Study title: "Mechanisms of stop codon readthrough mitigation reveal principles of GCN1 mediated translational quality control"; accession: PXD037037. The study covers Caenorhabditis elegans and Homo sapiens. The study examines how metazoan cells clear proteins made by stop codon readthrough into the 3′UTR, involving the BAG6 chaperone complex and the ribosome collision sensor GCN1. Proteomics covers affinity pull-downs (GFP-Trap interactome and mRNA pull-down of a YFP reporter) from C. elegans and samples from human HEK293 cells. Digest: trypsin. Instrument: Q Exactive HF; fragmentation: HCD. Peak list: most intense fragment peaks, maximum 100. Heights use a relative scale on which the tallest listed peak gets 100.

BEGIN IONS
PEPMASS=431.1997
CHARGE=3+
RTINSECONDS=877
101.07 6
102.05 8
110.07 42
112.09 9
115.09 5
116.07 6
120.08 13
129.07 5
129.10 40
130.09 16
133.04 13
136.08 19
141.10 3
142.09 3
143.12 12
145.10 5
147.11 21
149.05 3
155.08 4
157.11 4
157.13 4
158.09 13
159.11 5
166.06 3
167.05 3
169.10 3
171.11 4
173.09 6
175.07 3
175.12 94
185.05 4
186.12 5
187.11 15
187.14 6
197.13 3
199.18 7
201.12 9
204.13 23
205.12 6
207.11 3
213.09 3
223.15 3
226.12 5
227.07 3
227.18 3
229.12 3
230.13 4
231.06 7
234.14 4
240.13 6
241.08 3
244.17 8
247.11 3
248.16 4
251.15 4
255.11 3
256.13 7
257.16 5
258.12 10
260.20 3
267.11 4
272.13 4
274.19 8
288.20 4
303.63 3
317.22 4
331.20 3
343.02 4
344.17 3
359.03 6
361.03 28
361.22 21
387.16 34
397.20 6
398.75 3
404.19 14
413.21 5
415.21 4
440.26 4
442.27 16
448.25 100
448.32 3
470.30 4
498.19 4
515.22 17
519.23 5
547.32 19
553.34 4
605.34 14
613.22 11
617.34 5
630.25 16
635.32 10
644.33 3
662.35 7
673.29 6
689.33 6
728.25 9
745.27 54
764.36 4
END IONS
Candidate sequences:
#1 RDDQDDVSSVR (secure, 99%)
Modifications: none
Calculated mass: 1290.5800 Da
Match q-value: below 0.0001
Protein match: La-related protein 1B (LARP1B, Q659C4)
Taxon: Homo sapiens
Fragment ions: Imm-Q = 101.07, Imm-R-NH3 = 112.09, y1-H2O = 157.11, y1-NH3 = 158.09, int VS-CO = 159.11, int VS-H2O = 169.10, int SS = 175.07, y1 = 175.12, int VS = 187.11, int DD = 231.06, b2-NH3 = 255.11, y2-NH3 = 257.16, b2 = 272.13, y2 = 274.19, y3 = 361.22, b3 = 387.16, y4 = 448.25, b4-NH3 = 498.19, b4 = 515.22, y5 = 547.32, b5-NH3 = 613.22, b5 = 630.25, y6-H2O = 644.33, y6 = 662.35, b6-NH3 = 728.25, b6 = 745.27